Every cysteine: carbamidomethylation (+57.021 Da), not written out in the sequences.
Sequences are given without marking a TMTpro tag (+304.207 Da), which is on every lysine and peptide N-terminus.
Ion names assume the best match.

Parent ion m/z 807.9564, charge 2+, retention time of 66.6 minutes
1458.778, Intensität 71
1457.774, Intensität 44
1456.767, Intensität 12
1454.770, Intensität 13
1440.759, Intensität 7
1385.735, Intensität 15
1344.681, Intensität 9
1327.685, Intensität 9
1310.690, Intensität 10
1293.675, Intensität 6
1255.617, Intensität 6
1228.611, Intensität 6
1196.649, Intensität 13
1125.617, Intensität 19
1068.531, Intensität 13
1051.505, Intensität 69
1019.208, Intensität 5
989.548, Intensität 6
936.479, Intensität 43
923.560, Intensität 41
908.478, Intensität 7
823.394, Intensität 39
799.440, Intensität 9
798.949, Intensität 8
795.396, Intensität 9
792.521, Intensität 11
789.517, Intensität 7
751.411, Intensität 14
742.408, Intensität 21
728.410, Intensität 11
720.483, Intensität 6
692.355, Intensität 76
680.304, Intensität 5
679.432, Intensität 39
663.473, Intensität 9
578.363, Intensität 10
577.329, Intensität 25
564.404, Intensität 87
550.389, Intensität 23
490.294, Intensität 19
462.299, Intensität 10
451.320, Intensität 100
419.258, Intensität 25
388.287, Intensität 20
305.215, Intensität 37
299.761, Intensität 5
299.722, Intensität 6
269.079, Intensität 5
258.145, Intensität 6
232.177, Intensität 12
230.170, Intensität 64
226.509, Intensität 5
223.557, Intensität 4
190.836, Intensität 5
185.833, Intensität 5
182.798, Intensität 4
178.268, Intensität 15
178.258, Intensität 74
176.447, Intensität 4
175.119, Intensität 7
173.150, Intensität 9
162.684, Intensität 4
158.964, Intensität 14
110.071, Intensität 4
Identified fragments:
564.404 → y2
679.432 → y3
792.521 → y4
923.560 → y5
1125.617 → y7
1196.649 → y8
419.258 → b1
490.294 → b2
577.329 → b3
692.355 → b4
823.394 → b5
936.479 → b6
1051.505 → b7
742.408 → b8²⁺
462.299 → a2
795.396 → a5
908.478 → a6
798.949 → precursor-H2O²⁺
799.440 → precursor-NH3²⁺
305.215 → cleaved tag
ID: NASDMIDKL
Estimated confidence: high, 99%
PTMs: only the fixed ones | Theoretical neutral mass: 1613.8944 Da | Precursor error: +2.4 ppm | Cleavages seen: 8 of 8 | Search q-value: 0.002 | Species: Mus musculus | Neutral mass: 1613.898 Da | Peptide ends: one end was not made by the enzyme | Order taken from the database: none

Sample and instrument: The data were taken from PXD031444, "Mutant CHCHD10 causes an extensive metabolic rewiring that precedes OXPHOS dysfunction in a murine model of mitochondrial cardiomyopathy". Source species: Mus musculus. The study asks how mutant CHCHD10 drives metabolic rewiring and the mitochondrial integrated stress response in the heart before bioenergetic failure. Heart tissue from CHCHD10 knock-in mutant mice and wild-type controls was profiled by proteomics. Conditions of this sample: material: heart. Digestion was done with trypsin. MS instrument: Orbitrap Fusion Lumos | fragmentation: HCD.